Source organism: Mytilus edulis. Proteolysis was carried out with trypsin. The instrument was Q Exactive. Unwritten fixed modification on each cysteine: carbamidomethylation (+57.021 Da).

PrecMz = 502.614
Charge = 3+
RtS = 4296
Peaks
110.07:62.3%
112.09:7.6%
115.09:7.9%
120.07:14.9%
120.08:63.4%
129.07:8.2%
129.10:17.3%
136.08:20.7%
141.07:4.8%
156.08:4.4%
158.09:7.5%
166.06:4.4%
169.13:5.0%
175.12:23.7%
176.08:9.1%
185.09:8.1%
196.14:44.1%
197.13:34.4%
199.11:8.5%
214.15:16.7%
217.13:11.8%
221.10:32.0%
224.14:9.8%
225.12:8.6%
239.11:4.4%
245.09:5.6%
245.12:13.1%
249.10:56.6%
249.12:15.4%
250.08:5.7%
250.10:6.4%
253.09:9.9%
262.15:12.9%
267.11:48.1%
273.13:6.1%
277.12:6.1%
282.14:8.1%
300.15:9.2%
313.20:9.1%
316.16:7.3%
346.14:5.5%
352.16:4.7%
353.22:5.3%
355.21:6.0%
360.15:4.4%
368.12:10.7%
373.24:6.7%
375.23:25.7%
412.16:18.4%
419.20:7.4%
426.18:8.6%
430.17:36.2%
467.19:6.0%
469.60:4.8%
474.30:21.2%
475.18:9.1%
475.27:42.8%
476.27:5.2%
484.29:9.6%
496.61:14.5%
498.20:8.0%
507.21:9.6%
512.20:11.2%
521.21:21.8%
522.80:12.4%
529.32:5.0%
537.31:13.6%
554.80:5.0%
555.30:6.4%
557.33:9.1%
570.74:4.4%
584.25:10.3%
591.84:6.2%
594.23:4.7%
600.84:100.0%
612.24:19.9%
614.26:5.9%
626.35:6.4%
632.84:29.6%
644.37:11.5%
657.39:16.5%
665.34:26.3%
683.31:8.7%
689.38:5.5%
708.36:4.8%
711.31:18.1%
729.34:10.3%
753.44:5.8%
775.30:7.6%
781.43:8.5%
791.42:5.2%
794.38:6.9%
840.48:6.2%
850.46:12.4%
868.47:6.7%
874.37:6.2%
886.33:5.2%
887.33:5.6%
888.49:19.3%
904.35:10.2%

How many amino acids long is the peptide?
Residue count: 13.

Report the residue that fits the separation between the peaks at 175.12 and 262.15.
A difference of 87.03 is observed; it matches serine (S), residue mass 87.03.

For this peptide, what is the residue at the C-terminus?
Arginine, R.

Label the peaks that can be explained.
112.09,R-NH3 immonium
120.08,F immonium
158.09,y1-NH3
175.12,y1
214.15,a2
224.14,b2-H2O
225.12,b2-NH3
245.12,y2-NH3
262.15,y2
282.14,b3-NH3
313.20,GVR internal
375.23,y3
474.30,y4
496.61,p-H2O 3+
522.80,y9-CH4SO 2+
537.31,b5-NH3
554.80,y9 2+
555.30,y9 2+ iso1
600.84,y11-CH4SO 2+
632.84,y11 2+
644.37,y6-CH4SO
657.39,y12-CH4SO 2+
689.38,y12 2+
708.36,y6
781.43,b7-NH3
868.47,b8-NH3
888.49,y8-CH4SO

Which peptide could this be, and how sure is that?
QLGVRPFSM[Oxidation]VLSR
Probability: 99%

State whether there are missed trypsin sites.
Count: 0.

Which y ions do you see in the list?
y1, y2, y3, y4, y6, y9, y11 and y12.

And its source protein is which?
ATPeF0F (MEDL_62104, A0A8S3V6D8), residues 140 to 152.